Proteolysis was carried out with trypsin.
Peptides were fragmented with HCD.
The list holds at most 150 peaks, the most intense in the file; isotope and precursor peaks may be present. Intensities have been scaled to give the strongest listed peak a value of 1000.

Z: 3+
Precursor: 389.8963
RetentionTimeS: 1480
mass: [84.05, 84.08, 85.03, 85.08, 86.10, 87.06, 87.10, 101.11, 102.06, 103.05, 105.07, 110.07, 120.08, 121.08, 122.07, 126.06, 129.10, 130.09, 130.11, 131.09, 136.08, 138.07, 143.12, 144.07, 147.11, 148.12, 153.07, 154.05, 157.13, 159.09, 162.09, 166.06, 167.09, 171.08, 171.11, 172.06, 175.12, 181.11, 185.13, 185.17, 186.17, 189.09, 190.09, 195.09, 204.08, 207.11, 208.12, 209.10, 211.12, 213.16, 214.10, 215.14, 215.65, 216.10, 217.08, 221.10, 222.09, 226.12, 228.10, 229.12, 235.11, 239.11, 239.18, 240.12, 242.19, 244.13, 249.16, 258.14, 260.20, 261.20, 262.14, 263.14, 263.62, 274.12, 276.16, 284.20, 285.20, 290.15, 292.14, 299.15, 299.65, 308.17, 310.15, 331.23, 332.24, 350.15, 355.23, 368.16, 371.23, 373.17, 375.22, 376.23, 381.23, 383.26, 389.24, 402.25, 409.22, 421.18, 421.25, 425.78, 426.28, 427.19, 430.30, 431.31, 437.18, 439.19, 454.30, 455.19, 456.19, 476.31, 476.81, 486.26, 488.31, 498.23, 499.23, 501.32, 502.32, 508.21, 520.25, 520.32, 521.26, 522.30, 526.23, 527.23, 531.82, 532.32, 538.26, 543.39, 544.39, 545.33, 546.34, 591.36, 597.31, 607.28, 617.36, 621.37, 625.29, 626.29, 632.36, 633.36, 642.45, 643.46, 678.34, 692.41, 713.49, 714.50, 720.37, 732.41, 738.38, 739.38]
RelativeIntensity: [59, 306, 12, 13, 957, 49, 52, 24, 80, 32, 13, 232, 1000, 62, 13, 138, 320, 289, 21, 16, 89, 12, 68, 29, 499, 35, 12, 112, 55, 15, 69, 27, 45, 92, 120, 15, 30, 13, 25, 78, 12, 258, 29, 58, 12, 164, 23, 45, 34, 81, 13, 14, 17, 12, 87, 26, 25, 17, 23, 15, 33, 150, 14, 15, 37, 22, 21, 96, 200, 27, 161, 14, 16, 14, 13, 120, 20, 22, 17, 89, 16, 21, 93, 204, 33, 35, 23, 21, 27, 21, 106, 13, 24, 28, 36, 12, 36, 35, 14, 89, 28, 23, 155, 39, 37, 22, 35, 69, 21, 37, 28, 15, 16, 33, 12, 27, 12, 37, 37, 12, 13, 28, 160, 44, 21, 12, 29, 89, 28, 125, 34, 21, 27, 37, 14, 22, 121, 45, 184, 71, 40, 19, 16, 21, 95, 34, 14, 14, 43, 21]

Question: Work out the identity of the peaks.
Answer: 84.05 immonium E-H2O, 84.08 immonium K-NH3, 85.08 immonium K-NH3 iso1, 86.10 immonium L/I, 87.10 immonium L/I iso1, 101.11 immonium K, 102.06 immonium E, 110.07 immonium H, 129.10 y1-H2O, 130.09 y1-NH3, 130.11 y1-H2O iso1, 131.09 y1-NH3 iso1, 143.12 AV-CO internal, 147.11 y1, 148.12 y1 iso1, 157.13 AL-CO internal, 171.11 AV internal, 181.11 HA-CO internal, 185.13 AL internal, 185.17 VI-CO internal, 186.17 VI-CO internal iso1, 189.09 a2, 190.09 a2 iso1, 209.10 HA internal, 211.12 TH-CO internal, 213.16 VI internal, 215.65 y4++, 217.08 b2, 221.10 TH-H2O internal, 228.10 b4++, 239.11 TH internal, 240.12 TH internal iso1, 242.19 y2-H2O, 260.20 y2, 261.20 y2 iso1, 263.62 b5++, 284.20 AVI internal, 285.20 AVI internal iso1, 308.17 HAV internal, 310.15 THA internal, 331.23 y3, 332.24 y3 iso1, 350.15 ETH-H2O internal, 368.16 ETH internal, 383.26 AVIV internal, 421.25 HAVI internal, 425.78 y8++, 426.28 y8++ iso1, 427.19 a4, 430.30 y4, 431.31 y4 iso1, 437.18 b4-H2O, 439.19 ETHA internal, 455.19 b4, 456.19 b4 iso1, 476.31 y9++, 476.81 y9++ iso1, 498.23 a5, 499.23 a5 iso1, 508.21 b5-H2O, 526.23 b5, 527.23 b5 iso1, 531.82 y10-H2O++, 532.32 y10-H2O++ iso1, 543.39 y5, 544.39 y5 iso1, 607.28 b6-H2O, 625.29 b6, 626.29 b6 iso1, 642.45 y6, 643.46 y6 iso1, 713.49 y7, 714.50 y7 iso1, 720.37 b7-H2O, 738.38 b7, 739.38 b7 iso1

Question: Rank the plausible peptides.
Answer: SETHAVIVALK
How sure: secure, 99%

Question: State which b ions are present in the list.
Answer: b2, b4, b5, b6 and b7.